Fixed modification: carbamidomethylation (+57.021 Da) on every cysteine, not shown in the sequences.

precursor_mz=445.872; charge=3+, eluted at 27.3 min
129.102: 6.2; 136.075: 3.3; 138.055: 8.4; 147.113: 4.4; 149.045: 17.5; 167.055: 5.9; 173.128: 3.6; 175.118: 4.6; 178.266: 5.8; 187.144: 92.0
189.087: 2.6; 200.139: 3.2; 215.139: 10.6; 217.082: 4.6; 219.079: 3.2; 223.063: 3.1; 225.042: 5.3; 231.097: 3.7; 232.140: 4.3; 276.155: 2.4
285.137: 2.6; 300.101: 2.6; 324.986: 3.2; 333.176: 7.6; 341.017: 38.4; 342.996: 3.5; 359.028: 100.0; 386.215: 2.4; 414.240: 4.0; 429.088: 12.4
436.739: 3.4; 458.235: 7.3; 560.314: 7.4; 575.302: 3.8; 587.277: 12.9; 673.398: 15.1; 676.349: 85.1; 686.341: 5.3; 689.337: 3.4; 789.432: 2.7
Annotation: 147.113 (y1), 276.155 (y2), 129.102 (b2^2)
Assignment: KKECCAGPEEK [probable]
Formula: C53H90N16O20S2 | Monoisotopic mass: 1334.5959 Da | Bonds covered: 3 of 10 | Residues whose order the peaks leave open: E3-E9
Looks chimeric with: TITELGEK, charge 2, m/z 445.74; its peaks: 215.139 (b2), 333.176 (y3), 575.302 (y5), 676.349 (y6), 789.432 (y7)

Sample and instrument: Sample details: organism: Papio (baboon). Proteolysis was carried out with trypsin. Data were collected with HCD fragmentation on Orbitrap Fusion Lumos.